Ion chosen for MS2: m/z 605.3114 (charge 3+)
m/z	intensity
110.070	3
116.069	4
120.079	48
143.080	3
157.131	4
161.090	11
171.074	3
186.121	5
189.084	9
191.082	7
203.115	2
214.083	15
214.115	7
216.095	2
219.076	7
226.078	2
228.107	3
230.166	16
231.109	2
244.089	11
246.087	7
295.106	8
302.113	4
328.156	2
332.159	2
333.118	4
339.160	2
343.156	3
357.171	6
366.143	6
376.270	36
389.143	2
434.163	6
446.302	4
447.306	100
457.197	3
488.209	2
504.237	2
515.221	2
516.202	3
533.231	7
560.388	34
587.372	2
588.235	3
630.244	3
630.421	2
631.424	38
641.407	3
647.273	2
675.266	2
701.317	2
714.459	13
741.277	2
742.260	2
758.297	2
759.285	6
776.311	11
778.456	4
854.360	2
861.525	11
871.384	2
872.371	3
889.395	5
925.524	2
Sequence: TSMNVNEIFM[Oxidation]AIAK[TMT6plex] - 99%
Chemical formula: C76[13C]4H133N18[15N]O24S2
Theoretical neutral mass: 1812.9317 Da
Intensity explained: 88%
Bonds covered: 11 of 13
Species: Mus musculus
Precursor neutral mass: 1812.912 Da
Order taken from the database: T1-S2, M3-N4
Peaks accounted for: 120.079 Imm-F, 161.090 a2, 171.074 b2-H2O, 186.121 int. NV-CO, 189.084 b2, 191.082 int. SM-CO, 214.115 int. NV, 216.095 int. NE-CO, 219.076 int. SM, 226.078 int. NE-H2O, 230.166 cleaved tag, 244.089 int. NE, 246.087 int. MN, 295.106 int. FM[Oxidation], 302.113 b3-H2O, 328.156 int. NVN, 332.159 int. M[Oxidation]AI, 333.118 int. SMN, 339.160 int. NEI-H2O, 343.156 int. VNE, 357.171 int. NEI, 366.143 int. FM[Oxidation]A, 376.270 y1, 434.163 b4, 447.306 y2, 457.197 int. NVNE, 504.237 int. NEIF, 515.221 b5-H2O, 516.202 b5-NH3, 533.231 b5, 560.388 y3, 630.244 b6-NH3, 631.424 y4, 647.273 b6, 714.459 y5-CH4SO, 758.297 b7-H2O, 759.285 b7-NH3, 776.311 b7, 778.456 y5, 861.525 y6-CH4SO, 871.384 b8-H2O, 872.371 b8-NH3, 889.395 b8, 925.524 y6

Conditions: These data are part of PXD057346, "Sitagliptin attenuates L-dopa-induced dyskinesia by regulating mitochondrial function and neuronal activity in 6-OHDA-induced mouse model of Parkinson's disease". This one is from Mus musculus. Experimental condition: run type: fraction series; material: striatum; mixed conditions: vehicle + L-dopa and sitagliptin + L-dopa; fraction: fraction 09. Cleaved with trypsin. Acquired on Orbitrap Exploris 240 with HCD.